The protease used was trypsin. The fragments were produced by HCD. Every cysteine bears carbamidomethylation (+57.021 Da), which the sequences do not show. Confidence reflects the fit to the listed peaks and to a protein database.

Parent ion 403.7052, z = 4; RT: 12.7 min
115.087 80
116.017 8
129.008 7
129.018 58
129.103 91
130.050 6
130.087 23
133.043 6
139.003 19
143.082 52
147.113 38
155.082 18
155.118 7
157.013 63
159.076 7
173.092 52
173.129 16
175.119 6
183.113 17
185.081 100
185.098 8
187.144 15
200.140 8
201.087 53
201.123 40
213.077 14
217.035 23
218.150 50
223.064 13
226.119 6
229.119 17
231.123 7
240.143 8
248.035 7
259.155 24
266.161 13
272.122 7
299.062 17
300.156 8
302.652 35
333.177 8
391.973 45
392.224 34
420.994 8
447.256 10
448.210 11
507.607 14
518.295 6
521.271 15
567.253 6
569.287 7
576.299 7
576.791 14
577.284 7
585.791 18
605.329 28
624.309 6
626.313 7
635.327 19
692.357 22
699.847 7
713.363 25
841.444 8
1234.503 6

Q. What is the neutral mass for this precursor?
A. That works out to 1610.792 Da: (m/z − 1.00728) × 4.

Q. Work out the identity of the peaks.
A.
* 147.113 = y1
* 218.150 = y2
* 333.177 = y3
* 576.299 = y5
* 713.363 = y6
* 521.271 = y9^2+
* 585.791 = y10^2+
* 635.327 = y11^2+
* 699.847 = y12^2+
* 143.082 = b2
* 129.103 = y1-18
* 130.087 = y1-17
* 200.140 = y2-18
* 201.123 = y2-17
* 576.791 = y10-18^2+
* 577.284 = y10-17^2+
* 115.087 = a2
* 272.122 = int AAE
* 300.156 = int AEV

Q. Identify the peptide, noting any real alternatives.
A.
* AAAEVEAEKHKDDAK (confident)
Probably co-isolated: LSSAASAAK (2+, m/z 403.22): y5 447.256, y6 518.295, y7 605.329, y8 692.357